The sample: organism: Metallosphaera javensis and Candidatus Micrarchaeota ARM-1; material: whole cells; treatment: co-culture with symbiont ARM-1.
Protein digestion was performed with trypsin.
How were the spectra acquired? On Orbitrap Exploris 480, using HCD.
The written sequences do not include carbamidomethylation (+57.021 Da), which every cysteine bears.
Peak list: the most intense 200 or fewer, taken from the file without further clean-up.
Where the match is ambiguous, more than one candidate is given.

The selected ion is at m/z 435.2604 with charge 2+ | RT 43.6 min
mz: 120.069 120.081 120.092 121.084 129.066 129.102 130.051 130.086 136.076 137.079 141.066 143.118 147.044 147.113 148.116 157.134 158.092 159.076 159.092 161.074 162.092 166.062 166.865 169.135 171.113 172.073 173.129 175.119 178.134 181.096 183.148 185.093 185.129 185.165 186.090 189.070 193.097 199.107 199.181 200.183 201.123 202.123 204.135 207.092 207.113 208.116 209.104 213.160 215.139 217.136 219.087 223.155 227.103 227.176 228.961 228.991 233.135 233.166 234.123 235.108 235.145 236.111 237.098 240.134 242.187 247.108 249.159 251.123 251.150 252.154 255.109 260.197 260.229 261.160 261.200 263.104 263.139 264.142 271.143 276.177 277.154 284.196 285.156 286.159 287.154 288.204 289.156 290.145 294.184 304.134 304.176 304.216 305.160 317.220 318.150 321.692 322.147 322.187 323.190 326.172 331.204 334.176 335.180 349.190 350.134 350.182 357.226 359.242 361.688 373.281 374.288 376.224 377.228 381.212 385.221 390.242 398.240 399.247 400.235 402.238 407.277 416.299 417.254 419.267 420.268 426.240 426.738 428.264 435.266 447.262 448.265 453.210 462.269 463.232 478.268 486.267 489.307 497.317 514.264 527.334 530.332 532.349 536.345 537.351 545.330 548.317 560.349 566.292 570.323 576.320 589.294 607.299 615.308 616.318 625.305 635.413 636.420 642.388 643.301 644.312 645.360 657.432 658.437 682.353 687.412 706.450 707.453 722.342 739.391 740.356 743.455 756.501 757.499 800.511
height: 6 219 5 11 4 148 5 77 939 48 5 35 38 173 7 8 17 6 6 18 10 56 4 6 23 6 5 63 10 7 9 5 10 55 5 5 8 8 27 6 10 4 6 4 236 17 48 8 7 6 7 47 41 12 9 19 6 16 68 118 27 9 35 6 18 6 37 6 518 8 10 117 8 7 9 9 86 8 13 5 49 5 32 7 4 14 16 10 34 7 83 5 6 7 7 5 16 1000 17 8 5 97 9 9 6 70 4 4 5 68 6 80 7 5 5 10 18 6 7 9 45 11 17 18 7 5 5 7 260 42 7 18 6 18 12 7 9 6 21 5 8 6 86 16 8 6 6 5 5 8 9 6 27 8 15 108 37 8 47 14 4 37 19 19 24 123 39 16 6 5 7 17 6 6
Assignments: 136.076 [immonium Y], 207.113 [a2], 120.081 [immonium F], 147.113 [y1], 129.102 [y1-H2O], 235.108 [b2], 260.197 [y2], 635.413 [y5], 334.176 [b3], 536.345 [y4], 376.224 [internal VIY], 130.086 [y1-NH3], 137.079 [immonium Y 13C], 447.262 [b4], 636.420 [y5 13C], 419.267 [a4], 242.187 [y2-H2O], 208.116 [a2 13C], 537.351 [y4 13C], 121.084 [immonium F 13C], 390.242 [internal IYI], 261.200 [y2 13C], 236.111 [b2 13C], 335.180 [b3 13C], 489.307 [internal VIYI], 377.228 [internal VIY 13C], 148.116 [y1 13C], 420.268 [a4 13C], 448.265 [b4 13C]
Top candidate: FSVIYIK
Confidence in the match: 85%
Theoretical neutral mass: 868.5058 Da
Error: +0.5 ppm
Matched intensity: 40%
Bond coverage: 5 of 6
Order taken from the database: F1-S2